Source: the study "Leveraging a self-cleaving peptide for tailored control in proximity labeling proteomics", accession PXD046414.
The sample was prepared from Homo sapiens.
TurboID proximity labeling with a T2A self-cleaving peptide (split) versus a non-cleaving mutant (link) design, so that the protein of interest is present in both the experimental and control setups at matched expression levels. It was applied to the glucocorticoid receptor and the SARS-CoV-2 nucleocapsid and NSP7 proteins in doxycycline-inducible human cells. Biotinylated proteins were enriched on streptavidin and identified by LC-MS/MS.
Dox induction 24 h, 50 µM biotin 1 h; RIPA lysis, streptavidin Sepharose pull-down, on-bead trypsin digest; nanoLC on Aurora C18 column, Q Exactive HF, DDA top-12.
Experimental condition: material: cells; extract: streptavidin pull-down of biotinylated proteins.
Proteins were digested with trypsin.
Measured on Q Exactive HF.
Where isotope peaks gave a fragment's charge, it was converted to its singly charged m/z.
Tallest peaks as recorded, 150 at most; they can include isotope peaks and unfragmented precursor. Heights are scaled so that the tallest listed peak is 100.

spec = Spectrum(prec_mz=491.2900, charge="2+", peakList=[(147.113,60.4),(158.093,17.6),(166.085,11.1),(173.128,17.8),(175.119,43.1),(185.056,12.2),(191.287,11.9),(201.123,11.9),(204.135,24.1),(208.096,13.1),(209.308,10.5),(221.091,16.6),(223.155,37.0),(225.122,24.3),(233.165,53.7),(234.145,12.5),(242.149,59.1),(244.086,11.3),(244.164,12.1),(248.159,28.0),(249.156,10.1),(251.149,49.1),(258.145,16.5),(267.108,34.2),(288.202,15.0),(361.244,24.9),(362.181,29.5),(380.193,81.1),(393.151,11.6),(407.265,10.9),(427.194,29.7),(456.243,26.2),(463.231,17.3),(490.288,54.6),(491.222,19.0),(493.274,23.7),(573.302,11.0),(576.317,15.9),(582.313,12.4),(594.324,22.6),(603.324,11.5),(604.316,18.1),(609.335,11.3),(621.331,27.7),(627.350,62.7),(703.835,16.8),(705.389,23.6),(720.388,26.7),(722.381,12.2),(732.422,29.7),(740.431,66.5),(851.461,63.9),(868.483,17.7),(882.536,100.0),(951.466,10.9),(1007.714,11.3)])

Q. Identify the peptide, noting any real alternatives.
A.
1. LQLHELTK	99%

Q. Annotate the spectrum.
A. 147.113 y(1), 225.122 b(2)-NH3, 242.149 b(2), 248.159 y(2), 361.244 y(3), 362.181 internal-LHE-H2O, 380.193 internal-LHE, 493.274 internal-LHEL, 603.324 b(5)-H2O, 604.316 b(5)-NH3, 609.335 y(5)-H2O, 621.331 b(5), 627.350 y(5), 740.431 y(6), 851.461 y(7)-NH3, 868.483 y(7)

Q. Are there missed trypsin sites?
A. There are none.

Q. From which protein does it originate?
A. Lysine-specific demethylase 6A (KDM6A, O15550), residues 1098 to 1105 (shared; other genes: 1).